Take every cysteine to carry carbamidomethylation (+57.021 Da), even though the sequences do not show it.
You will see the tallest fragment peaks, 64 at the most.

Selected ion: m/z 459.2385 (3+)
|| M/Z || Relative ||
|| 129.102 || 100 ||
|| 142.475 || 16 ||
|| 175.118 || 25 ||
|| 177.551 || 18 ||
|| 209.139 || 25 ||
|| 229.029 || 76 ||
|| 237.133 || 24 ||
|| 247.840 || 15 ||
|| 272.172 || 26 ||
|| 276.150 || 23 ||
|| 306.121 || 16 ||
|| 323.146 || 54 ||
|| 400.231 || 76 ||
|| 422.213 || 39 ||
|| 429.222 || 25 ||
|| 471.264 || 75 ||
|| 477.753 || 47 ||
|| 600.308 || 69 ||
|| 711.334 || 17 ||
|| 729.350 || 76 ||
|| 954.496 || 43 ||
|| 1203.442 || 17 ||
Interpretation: ANHVPKEEAGAPR (confidence 0.99)
Modifications: none
Elemental formula: C58H94N20O19
Explained intensity: 71%
From protein: Liprin-alpha-3 (PPFIA3, O75145)
Protein's organism: Homo sapiens
Precursor neutral mass: 1374.694 Da
Labelled peaks: 175.12 y1 +R, 272.17 y2 +P, 400.23 y4 +GA, 471.26 y5 +A, 600.31 y6 +E, 729.35 y7 +E, 429.22 y8²⁺ +K, 954.50 y9 +P, 477.75 y9²⁺, 323.15 b3 +ANH, 422.21 b4 +V, 711.33 y7-H2O, 306.12 b3-NH3, 209.14 internal HV-CO, 237.13 internal HV

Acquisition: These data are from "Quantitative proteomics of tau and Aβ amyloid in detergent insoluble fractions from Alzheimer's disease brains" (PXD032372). The sample comes from Homo sapiens. The sample: material: frontal cortex; clinical group: Alzheimer's disease. Protease: trypsin. Peptides were fragmented with HCD and the spectra were recorded on Orbitrap Eclipse.